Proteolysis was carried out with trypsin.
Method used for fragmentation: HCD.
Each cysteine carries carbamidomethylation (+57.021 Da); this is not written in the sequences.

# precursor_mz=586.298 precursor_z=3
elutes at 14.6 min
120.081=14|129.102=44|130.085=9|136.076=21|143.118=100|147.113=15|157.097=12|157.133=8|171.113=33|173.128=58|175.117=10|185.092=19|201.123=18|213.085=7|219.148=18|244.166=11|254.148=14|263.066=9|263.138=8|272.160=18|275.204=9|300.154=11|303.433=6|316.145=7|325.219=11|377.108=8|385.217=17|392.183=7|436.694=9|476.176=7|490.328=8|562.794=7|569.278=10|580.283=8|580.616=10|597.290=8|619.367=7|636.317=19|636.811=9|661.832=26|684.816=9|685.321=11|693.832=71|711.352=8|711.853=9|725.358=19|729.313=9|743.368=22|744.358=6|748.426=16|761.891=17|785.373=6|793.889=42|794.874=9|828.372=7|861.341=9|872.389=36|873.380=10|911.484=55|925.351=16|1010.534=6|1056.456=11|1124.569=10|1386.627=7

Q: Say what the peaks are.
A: 129.102 [y1-18] | 130.085 [y1-17] | 136.076 [imm. Y] | 143.118 [a2] | 147.113 [y1] | 171.113 [b2] | 173.128 [internal TV-28] | 201.123 [internal TV] | 244.166 [a3] | 254.148 [b3-18] | 263.138 [internal VY] | 272.160 [b3] | 275.204 [y2] | 392.183 [internal VYE] | 490.328 [y4] | 562.794 [y9(2+)] | 580.616 [p-17(3+)] | 619.367 [y5] | 636.317 [y10(2+)] | 661.832 [y11-64(2+)] | 684.816 [y11-18(2+)] | 685.321 [y11-17(2+)] | 693.832 [y11(2+)] | 729.313 [b7-18] | 743.368 [y12(2+)] | 748.426 [y6] | 761.891 [y13-64(2+)] | 785.373 [y13-17(2+)] | 793.889 [y13(2+)] | 911.484 [y7] | 1010.534 [y8]

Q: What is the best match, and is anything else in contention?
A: GLTVDM[Oxidation]NVYEESKKK
Confidence: 99%

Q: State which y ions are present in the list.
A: y1, y2, y4, y5, y6, y7, y8, y9, y10, y11, y12 and y13.

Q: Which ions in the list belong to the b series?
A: b2 and b3.

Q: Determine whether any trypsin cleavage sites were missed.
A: Missed sites: 2, after K13 and K14.